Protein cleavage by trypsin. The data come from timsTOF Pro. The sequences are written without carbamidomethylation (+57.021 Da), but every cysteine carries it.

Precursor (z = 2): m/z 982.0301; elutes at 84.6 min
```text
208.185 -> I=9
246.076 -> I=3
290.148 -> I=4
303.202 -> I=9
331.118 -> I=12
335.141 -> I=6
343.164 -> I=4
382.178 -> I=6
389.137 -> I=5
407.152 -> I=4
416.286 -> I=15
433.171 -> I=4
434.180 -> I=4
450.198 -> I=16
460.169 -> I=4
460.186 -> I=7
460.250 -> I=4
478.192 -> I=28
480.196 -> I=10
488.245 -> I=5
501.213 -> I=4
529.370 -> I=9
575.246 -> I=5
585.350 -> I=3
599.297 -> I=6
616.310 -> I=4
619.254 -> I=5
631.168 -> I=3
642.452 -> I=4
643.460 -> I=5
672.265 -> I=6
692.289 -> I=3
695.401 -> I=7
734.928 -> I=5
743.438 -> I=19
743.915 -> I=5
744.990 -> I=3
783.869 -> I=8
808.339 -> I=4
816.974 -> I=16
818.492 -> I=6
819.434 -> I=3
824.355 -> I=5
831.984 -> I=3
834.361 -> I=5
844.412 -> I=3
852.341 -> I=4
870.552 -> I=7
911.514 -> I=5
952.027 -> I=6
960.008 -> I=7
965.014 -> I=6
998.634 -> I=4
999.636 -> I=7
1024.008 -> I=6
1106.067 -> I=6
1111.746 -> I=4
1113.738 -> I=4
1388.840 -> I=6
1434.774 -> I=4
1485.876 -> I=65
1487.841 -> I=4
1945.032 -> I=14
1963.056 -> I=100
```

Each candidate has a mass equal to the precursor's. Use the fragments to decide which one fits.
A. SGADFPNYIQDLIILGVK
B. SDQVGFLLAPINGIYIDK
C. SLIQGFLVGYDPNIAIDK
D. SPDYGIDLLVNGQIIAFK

Best fit: A
b and y ions matched to peaks: 14 for A, 2 for B, 0 for C and 0 for D.

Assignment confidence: secure
Ion assignments: precursor 1963.056, y13 1485.876, b5 478.192, y13^2+ 743.438, y14^2+ 816.974, a5 450.198, y4 416.286, b4 331.118, y5 529.370, y3 303.202, y8 870.552, b5-H2O 460.186, b7-NH3 672.265, y12 1388.840, a8 824.355, b6 575.246, y13-NH3^2+ 734.928, y6 642.452, y9 998.634, b8 852.341, int PNYIQ 616.310